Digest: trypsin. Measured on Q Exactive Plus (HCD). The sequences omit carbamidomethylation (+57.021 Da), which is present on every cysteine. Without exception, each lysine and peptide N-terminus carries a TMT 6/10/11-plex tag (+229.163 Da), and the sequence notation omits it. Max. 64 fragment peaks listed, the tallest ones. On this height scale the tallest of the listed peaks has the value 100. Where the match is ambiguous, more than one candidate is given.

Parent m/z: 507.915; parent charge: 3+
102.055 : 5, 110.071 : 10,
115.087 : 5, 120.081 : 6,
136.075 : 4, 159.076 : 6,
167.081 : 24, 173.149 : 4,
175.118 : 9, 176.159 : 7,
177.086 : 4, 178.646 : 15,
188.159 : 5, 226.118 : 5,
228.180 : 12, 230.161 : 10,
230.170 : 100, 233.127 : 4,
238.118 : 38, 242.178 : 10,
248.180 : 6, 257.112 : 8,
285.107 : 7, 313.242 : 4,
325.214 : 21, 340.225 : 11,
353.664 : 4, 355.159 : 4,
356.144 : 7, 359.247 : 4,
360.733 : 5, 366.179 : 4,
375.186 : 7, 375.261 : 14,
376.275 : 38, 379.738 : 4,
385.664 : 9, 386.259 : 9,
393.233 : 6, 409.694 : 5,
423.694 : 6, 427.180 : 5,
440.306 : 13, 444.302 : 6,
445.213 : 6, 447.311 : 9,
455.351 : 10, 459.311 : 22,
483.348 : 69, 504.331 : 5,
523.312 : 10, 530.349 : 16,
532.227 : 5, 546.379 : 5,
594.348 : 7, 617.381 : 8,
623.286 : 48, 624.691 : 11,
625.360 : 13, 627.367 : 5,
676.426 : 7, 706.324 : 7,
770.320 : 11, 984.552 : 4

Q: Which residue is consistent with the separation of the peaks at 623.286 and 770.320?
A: Observed difference: 147.034. Matching residue: methionine (M) with oxidation. Residue mass: 147.035.

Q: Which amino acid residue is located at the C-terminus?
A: Lysine, K.

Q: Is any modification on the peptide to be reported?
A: Yes, it is modified: oxidation on M4 and oxidation on M8.

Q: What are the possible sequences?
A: YDDM[+15.9949]ASAM[+15.9949]K
Match probability: 99%
Could also be: nothing close

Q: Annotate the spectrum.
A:
- imm(Y), 136.075
- tag ion, 230.170
- y1-NH3, 359.247
- y1, 376.275
- b1, 393.233
- y2-CH4SO, 459.311
- y2, 523.312
- y3-CH4SO, 530.349
- y3, 594.348
- y4-CH4SO, 617.381
- b3, 623.286
- b4-CH4SO, 706.324
- b4, 770.320

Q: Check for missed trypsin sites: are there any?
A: No missed cleavages.

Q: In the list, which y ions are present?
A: y1, y2 and y3.

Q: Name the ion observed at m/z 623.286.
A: The signal at m/z 623.286 is annotated b3: the first 3 residues (YDD), charge 1+.